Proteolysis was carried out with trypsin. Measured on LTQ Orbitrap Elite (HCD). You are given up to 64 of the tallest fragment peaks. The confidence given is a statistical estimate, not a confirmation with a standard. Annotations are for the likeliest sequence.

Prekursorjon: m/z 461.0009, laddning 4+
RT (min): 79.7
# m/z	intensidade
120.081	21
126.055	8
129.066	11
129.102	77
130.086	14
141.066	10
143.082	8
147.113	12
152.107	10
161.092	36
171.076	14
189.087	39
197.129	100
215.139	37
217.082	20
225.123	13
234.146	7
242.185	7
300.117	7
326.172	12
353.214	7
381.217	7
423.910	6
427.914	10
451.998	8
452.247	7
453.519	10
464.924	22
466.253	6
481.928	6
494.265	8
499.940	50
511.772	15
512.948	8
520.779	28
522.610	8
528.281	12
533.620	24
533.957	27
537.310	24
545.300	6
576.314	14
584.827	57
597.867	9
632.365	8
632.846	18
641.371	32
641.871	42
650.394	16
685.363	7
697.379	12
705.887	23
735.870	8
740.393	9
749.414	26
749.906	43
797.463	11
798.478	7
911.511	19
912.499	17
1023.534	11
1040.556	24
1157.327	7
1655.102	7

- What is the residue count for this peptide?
  Residue count: 15.

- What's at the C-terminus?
  K = lysine.

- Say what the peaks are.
  m/z 147.113: y1
m/z 234.146: y2
m/z 381.217: y3
m/z 537.310: y4
m/z 650.394: y5
m/z 797.463: y6
m/z 911.511: y7
m/z 1040.556: y8
m/z 520.779: y8^2
m/z 584.827: y9^2
m/z 641.371: y10^2
m/z 427.914: y10^3
m/z 705.887: y11^2
m/z 749.414: y12^2
m/z 499.940: y12^3
m/z 533.620: y13^3
m/z 129.102: y1-H2O
m/z 130.086: y1-NH3
m/z 1023.534: y8-NH3
m/z 511.772: y8-H2O^2
m/z 576.314: y9-NH3^2
m/z 632.365: y10-H2O^2
m/z 632.846: y10-NH3^2
m/z 697.379: y11-NH3^2
m/z 740.393: y12-H2O^2
m/z 225.123: b2-H2O
m/z 326.172: b3-H2O
m/z 215.139: a2
m/z 161.092: internal TS-CO
m/z 171.076: internal TS-H2O
m/z 189.087: internal TS
m/z 217.082: internal SE
m/z 242.185: internal LK
m/z 120.081: immonium F
m/z 533.957: y13^3 iso1
m/z 641.871: y10^2 iso1

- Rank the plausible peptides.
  {"ELTSELKENFIRFSK": "99%"}

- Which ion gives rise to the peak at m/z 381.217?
  The peak at m/z 381.217 belongs to y3, i.e. the last 3 residues (FSK), charge 1+.

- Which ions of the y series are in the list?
  y1, y2, y3, y4, y5, y6, y7, y8, y9, y10, y11, y12 and y13.

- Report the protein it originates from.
  Neutrophil gelatinase-associated lipocalin (LCN2, P80188), residues 163 to 177.

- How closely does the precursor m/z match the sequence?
  The deviation from the calculated m/z of 461.0005 is +0.8 ppm.